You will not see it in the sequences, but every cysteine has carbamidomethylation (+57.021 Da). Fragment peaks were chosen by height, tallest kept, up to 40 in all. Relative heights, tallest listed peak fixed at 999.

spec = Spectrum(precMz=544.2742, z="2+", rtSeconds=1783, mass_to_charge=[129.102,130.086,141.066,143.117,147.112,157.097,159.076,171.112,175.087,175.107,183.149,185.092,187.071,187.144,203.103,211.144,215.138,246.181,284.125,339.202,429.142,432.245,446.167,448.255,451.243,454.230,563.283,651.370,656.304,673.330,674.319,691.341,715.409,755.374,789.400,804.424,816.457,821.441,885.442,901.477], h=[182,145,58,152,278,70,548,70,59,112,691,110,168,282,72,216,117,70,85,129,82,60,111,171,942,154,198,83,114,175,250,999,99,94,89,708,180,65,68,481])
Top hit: DAPIQDW[Oxidation]VK
ID confidence: fairly high
PTMs: oxidation on W7; Chemical formula: C49H74N12O16; Backbone bonds with an ion: 7 of 8; Source protein: Isocitrate dehydrogenase [NADP] (Fjoh_2181, A5FHV4); Location: 462-470; Taxon: Flavobacterium johnsoniae; Residues the ladder does not order: D1-A2
Peaks accounted for: 129.102 = y1-H2O, 130.086 = y1-NH3, 147.112 = y1, 159.076 = a2, 183.149 = internal-PI-CO, 187.071 = b2, 211.144 = internal-PI, 246.181 = y2, 284.125 = b3, 339.202 = internal-PIQ, 446.167 = internal-QDW[Oxidation], 448.255 = y3, 451.243 = y7^2, 454.230 = internal-PIQD, 563.283 = y4, 656.304 = internal-PIQDW[Oxidation], 673.330 = y5-H2O, 674.319 = y5-NH3, 691.341 = y5, 755.374 = internal-PIQDW[Oxidation]V, 804.424 = y6, 901.477 = y7

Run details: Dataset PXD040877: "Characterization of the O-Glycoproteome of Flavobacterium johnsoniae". Taxon: Flavobacterium johnsoniae UW101. Experimental condition: strain: UW101; extract: SDS-PAGE gel bands, trypsin digest. Enzyme: trypsin. Tandem mass spectra were obtained on Orbitrap Fusion Lumos.